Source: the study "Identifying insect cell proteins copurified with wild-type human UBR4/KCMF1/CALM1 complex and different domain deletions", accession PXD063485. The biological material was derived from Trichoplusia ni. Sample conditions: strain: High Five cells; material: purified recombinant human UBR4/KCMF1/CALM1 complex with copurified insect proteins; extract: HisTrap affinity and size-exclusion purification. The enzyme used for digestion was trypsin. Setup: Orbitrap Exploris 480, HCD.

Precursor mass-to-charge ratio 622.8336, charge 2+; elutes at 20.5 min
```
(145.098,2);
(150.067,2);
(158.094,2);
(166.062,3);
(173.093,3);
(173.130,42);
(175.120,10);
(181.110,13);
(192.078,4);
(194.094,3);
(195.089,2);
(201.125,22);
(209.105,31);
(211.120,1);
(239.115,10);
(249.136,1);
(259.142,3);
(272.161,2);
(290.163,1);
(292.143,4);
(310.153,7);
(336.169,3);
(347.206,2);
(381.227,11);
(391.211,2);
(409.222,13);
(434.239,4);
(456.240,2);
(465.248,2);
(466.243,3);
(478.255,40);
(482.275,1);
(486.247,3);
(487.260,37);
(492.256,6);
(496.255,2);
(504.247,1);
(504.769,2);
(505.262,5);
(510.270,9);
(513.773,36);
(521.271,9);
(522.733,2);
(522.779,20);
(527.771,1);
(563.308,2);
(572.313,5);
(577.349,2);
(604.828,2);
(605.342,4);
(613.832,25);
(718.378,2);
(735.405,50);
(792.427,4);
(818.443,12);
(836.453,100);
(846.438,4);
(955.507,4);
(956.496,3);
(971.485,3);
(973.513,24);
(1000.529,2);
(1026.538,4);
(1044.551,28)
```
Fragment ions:
mz,ion
175.12,y1+ +R
347.21,y3+ +AT
434.24,y4+ +S
521.27,y5+ +S
735.41,y7+ +LT
836.45,y8+ +T
973.51,y9+ +H
487.26,y9++
1044.55,y10+ +A
522.78,y10++
572.31,y11++ +V
201.13,b2+ +TV
272.16,b3+ +A
409.22,b4+ +H
510.27,b5+ +T
158.09,y1-NH3+
259.14,y2-NH3+
504.25,y5-NH3+
718.38,y7-NH3+
818.44,y8-H2O+
955.51,y9-H2O+
478.26,y9-H2O++
1026.54,y10-H2O+
513.77,y10-H2O++
563.31,y11-H2O++
391.21,b4-H2O+
492.26,b5-H2O+
605.34,b6-H2O+
173.13,a2+
381.23,a4+
482.28,a5+
613.83,precursor-H2O++
145.10,int. AT-CO
173.09,int. AT
181.11,int. AH-CO
209.11,int. AH
211.12,int. HT-CO
239.12,int. HT
292.14,int. AHT-H2O
310.15,int. AHT
Top candidate: TVAHTLTSSATR, probability 99%
PTMs: none; Chemical formula: C51H89N17O19; Cleavages seen: 9 of 11; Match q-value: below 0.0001; Protein: Protein 4.1 homolog isoform X1 (LOC113494423, A0A7E5VJS5); Order taken from the database: L6-T7, A10-T11